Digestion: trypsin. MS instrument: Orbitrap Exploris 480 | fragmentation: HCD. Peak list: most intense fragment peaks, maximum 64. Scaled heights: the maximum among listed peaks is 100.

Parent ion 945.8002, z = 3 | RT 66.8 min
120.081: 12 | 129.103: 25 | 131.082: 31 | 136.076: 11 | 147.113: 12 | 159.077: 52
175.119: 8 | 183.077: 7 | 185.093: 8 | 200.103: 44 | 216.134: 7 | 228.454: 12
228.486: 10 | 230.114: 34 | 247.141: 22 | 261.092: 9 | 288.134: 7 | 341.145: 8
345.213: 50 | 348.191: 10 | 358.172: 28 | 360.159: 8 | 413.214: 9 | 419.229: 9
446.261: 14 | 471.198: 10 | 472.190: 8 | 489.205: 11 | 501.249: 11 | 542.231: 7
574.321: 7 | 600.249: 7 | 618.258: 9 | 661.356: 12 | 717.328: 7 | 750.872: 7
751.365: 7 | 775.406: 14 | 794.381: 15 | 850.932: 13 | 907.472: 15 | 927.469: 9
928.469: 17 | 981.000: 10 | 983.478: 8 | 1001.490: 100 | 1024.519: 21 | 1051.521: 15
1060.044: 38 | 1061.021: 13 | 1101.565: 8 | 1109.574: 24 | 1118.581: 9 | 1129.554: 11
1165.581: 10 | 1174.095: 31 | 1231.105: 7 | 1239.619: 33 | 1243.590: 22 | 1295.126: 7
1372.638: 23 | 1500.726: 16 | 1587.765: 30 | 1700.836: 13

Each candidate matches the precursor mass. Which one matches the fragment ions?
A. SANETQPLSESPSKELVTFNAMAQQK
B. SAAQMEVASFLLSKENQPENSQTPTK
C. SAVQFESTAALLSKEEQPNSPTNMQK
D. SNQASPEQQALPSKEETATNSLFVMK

Chosen: B (SAAQMEVASFLLSKENQPENSQTPTK).

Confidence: 99%
Fragment annotation: 120.081 = imm F | 129.103 = y1-18 | 131.082 = a2 | 147.113 = y1 | 159.077 = b2 | 200.103 = int. AQ | 216.134 = int. SK | 230.114 = b3 | 261.092 = int. ME | 341.145 = b4-17 | 345.213 = y3 | 348.191 = int. SFL | 358.172 = b4 | 360.159 = int. MEV | 419.229 = int. ASFL | 446.261 = y4 | 471.198 = b5-18 | 472.190 = b5-17 | 489.205 = b5 | 501.249 = y9(2+) | 574.321 = y5 | 600.249 = b6-18 | 618.258 = b6 | 661.356 = y6 | 717.328 = b7 | 750.872 = y13(2+) | 775.406 = y7 | 794.381 = y14(2+) | 850.932 = y15(2+) | 907.472 = y16(2+) | 981.000 = y17(2+) | 983.478 = y9-18 | 1001.490 = y9 | 1024.519 = y18(2+) | 1051.521 = y19-17(2+) | 1060.044 = y19(2+) | 1109.574 = y20(2+) | 1129.554 = y10 | 1165.581 = y21-17(2+) | 1174.095 = y21(2+) | 1231.105 = y22-17(2+) | 1239.619 = y22(2+) | 1243.590 = y11 | 1295.126 = y23-17(2+) | 1372.638 = y12 | 1500.726 = y13 | 1587.765 = y14 | 1700.836 = y15